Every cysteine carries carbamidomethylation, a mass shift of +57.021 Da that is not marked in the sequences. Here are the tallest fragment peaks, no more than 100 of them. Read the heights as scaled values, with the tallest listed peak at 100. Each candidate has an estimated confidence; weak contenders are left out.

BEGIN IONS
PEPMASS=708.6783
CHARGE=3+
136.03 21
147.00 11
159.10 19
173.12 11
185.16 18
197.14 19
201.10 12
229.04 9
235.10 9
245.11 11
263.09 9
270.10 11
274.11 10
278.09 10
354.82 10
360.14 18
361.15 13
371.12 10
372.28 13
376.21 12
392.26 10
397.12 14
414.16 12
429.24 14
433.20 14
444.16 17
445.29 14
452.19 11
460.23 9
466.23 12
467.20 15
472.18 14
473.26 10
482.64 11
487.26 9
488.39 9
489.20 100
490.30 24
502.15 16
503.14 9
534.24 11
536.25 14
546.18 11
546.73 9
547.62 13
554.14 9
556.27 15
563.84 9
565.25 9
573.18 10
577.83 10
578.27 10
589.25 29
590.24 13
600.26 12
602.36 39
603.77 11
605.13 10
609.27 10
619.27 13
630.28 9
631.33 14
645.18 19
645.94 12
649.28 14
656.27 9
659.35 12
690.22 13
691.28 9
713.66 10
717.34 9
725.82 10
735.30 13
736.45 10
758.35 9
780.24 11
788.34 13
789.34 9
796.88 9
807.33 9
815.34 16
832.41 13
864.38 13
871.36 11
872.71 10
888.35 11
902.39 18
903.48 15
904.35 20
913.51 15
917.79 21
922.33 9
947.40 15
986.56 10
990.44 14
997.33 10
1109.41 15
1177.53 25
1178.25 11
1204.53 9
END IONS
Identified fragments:
immonium Y	136.03
immonium W	159.10
b2	197.14
b3	360.14
y3	392.26
y4-NH3	472.18
y4	489.20
y4 M+1	490.30
y5 or y10²⁺	602.36
b6-H2O	717.34
b6	735.30
y6	788.34
b7	864.38
y7	902.39
b9-H2O	990.44
b10	1109.41
Putative peptide: PVYLFDEGSTINWIPCGR (very high, 99%)
Modified residues: only the fixed ones | Formula: C97H142N24O28S | Calculated mass: 2123.0146 Da | Precursor error: -0.7 ppm | Protein: phosphoribulokinase (Tery_3654, Q10YF7) | Location: 214-231 | Taxon: Trichodesmium erythraeum | Measured neutral mass: 2123.013 Da | Specificity: one end was not made by the enzyme

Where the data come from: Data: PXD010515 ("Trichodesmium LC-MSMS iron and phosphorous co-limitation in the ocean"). Species sampled: Trichodesmium erythraeum IMS101. Sample details: strain: IMS101. Digestion enzyme: trypsin. The peptides were measured on Orbitrap Fusion. Fragment masses are of low resolution, good to about 0.5 m/z.